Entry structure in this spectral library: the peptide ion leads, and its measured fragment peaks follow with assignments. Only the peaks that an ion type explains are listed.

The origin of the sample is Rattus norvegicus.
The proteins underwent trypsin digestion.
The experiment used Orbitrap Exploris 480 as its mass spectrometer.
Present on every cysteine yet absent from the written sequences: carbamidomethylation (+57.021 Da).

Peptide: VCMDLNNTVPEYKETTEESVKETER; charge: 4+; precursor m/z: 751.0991
133.043/6 (imm. C(cam))
136.076/5 (imm. Y)
175.119/10 (y1)
199.108/6 (PE-28 internal)
200.139/6 (LN-28 internal)
201.123/6 (TV internal)
227.103/15 (PE internal)
228.134/8 (LN internal)
229.093/5 (NN internal)
231.098/4 (ET internal)
232.112/13 (a2)
247.075/6 (MD internal)
260.106/32 (b2)
292.165/5 (YK internal)
390.166/6 (PEY internal)
405.210/5 (y3)
407.105/12 (CMD internal)
506.173/4 (b4)
518.262/5 (PEYK internal)
534.253/7 (y4)
647.305/6 (PEYKE internal)
652.313/23 (y16^3+)
662.345/13 (y5)
761.418/4 (y6)
848.447/12 (y7)
930.380/5 (b8-18)
977.493/8 (y8)
1106.534/6 (y9)
1207.578/11 (y10)
1308.629/18 (y11)
1437.669/19 (y12)
1565.763/9 (y13)
1728.828/15 (y14)
1954.924/100 (y16)
2053.990/12 (y17)
2155.043/4 (y18)
2269.085/5 (y19)
2383.128/5 (y20)
Est. probability: 99%

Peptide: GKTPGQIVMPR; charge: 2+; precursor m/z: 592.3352
175.119/18 (y1)
186.124/44 (b2)
272.172/9 (y2)
283.140/7 (PGQ internal)
287.171/18 (b3)
396.224/4 (PGQI internal)
403.212/7 (y3)
449.252/14 (y8^2+)
490.771/3 (y9-18^2+)
499.777/6 (y9^2+)
502.281/13 (y4)
615.365/11 (y5)
743.424/8 (y6)
800.445/17 (y7)
897.498/100 (y8)
998.546/18 (y9)
Est. probability: 99%